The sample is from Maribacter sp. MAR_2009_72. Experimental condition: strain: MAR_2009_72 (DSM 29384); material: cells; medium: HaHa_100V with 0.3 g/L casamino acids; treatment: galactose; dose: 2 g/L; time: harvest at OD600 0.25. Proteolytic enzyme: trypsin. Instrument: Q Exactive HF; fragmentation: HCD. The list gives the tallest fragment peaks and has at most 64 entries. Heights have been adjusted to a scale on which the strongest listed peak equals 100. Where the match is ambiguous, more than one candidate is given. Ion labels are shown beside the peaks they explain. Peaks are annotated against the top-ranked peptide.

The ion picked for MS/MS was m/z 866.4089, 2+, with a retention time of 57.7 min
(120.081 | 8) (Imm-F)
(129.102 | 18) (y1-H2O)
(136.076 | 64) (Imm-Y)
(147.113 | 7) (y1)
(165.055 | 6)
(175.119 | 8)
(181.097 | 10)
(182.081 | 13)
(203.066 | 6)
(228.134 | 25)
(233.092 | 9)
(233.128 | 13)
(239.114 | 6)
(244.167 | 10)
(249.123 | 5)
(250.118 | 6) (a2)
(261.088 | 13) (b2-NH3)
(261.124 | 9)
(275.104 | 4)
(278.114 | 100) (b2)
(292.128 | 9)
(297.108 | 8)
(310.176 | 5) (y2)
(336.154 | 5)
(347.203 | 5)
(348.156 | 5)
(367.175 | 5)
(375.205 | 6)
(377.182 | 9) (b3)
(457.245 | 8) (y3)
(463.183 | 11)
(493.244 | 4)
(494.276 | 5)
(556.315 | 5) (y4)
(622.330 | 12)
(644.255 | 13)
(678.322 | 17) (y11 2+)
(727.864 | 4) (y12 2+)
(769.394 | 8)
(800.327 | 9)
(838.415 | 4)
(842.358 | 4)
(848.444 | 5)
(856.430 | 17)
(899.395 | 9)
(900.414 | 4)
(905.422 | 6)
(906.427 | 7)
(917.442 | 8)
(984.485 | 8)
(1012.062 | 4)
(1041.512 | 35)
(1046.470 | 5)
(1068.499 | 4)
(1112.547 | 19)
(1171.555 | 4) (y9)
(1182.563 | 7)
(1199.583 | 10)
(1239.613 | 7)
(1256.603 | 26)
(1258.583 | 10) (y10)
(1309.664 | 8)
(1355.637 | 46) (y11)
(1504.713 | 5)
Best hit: YNVPSEDEELVFYK, very strong
Mods: none | Precursor mass error: -0.4 ppm | Measured neutral mass: 1730.803 Da | Order taken from the database: Y1-N2, E6-L10